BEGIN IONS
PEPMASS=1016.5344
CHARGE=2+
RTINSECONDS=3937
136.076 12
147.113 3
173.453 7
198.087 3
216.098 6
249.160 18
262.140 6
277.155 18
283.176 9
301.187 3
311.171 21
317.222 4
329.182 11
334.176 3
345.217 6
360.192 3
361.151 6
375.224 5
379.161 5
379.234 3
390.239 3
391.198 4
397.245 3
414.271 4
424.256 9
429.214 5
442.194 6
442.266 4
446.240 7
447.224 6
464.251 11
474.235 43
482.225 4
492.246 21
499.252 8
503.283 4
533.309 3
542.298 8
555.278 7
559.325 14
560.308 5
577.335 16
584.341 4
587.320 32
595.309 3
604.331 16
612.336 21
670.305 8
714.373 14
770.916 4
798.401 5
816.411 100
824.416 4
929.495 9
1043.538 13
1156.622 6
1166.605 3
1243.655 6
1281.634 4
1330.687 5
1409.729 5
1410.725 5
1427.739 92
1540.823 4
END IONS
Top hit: YLGGTIPSSLNIPDTQIDK
Confidence in the match: 99%
Mods: none | Chemical formula: C90H146N22O31 | Calculated mass: 2031.0524 Da | Intensity explained: 75% | Cleavages seen: 16 of 18 | Precursor neutral mass: 2031.054 Da | Stretches of unproven order: Y1-L2, P13-D14
Marked peaks: 147.113 (y1); 262.140 (y2); 375.224 (y3); 503.283 (y4); 604.331 (y5); 816.411 (y7); 929.495 (y8); 1043.538 (y9); 1156.622 (y10); 1243.655 (y11); 1330.687 (y12); 1427.739 (y13); 714.373 (y13^2+); 1540.823 (y14); 770.916 (y14^2+); 277.155 (b2); 334.176 (b3); 391.198 (b4); 492.246 (b5); 798.401 (y7-H2O); 1409.729 (y13-H2O); 474.235 (b5-H2O); 587.320 (b6-H2O); 1410.725 (b14-H2O); 249.160 (a2); 464.251 (a5); 198.087 (GGT-H2O internal); 216.098 (GGT internal); 329.182 (LGGT internal); 442.194 (PDTQ internal); 499.252 (PSSLN internal); 555.278 (PDTQI internal); 612.336 (PSSLNI internal); 670.305 (PDTQID internal); 136.076 (imm(Y))

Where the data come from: Species listed for the study: Sulfurospirillum multivorans and Sulfurospirillum cavolei NBRC 109482. Cells lysed by bead mill; crude extract run briefly into SDS gel, band excised, reduced, alkylated, trypsin digested, ZipTip desalted; nano-LC C18 90 min gradient, Orbitrap Fusion DDA with HCD. Sample conditions: material: cells; extract: crude extract, short SDS gel cleanup. Protein cleavage by trypsin. Instrument = Orbitrap Fusion; fragmentation = HCD.